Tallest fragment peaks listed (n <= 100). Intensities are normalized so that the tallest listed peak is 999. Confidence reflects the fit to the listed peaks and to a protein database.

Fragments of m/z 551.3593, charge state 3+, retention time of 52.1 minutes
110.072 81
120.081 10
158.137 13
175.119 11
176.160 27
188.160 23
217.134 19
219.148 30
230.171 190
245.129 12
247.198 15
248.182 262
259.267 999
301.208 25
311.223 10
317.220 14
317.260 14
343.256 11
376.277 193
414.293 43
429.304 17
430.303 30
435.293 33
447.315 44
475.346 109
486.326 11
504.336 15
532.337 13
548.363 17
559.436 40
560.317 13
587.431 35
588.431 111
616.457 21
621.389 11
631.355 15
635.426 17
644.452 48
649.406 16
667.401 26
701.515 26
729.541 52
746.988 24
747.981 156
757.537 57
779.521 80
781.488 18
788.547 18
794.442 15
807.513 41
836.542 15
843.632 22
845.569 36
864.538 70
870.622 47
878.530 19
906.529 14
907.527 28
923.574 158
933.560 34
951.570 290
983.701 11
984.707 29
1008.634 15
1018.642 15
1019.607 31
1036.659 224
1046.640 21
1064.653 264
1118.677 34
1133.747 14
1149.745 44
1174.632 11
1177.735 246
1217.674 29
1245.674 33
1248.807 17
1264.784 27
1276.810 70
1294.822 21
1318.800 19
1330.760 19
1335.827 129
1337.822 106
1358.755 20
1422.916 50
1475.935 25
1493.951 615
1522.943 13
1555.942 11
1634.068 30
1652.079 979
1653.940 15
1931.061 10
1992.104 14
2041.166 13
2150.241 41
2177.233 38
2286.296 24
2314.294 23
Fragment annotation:
ion	m/z
y1 +K[+229.1629]	376.277
y2 +V	475.346
y3 +L	588.431
y4 +I	701.515
y5 +S	788.547
y6 +G	845.569
y7 +Y	1008.634
b1 +[+229.1629]-K[+229.1629]	587.431
b2 +G	644.452
b3 +Y	807.513
b4 +G	864.538
b5 +S	951.570
b6 +I	1064.653
b7 +L	1177.735
b8 +V	1276.810
b5-H2O	933.560
b6-H2O	1046.640
a1	559.436
a2	616.457
a3	779.521
a4	836.542
a5	923.574
a6	1036.659
a7	1149.745
a8	1248.807
p	1652.079
cleaved tag	230.171
Assignment: [+229.1629]-K[+229.1629]GYGSILVK[+229.1629] (confidence 99%)
Modifications: a TMT 6/10/11-plex tag on the N-terminus, a TMT 6/10/11-plex tag on K1 and a TMT 6/10/11-plex tag on K9; Molecular formula: C69[13C]12H137N14[15N]3O18; Calculated mass: 1651.0641 Da; Error: -4.9 ppm; Bonds covered: 8 of 8; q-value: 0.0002; Source protein: Uncharacterized N-acetyltransferase CgeE (cgeE, P42093); Location: 203-211; Taxon: Bacillus subtilis; Residues whose order the peaks leave open: none
Looks chimeric with: [+229.1629]-K[+229.1629]GIIIYQK[+229.1629] (3+, m/z 550.70): y2 504.336, y3 667.401, b3 757.537, b4 870.622, b5 983.701

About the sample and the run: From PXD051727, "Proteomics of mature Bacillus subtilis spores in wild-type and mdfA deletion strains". The origin of the sample is Bacillus subtilis PY79. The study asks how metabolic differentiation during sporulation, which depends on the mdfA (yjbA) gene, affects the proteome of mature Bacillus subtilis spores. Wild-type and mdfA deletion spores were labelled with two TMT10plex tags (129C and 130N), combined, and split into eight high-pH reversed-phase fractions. The sample: strain: PY79; material: mature spores; extract: high pH reversed-phase peptide fraction; fraction: 8. enzyme=trypsin. The instrument used was Orbitrap Fusion.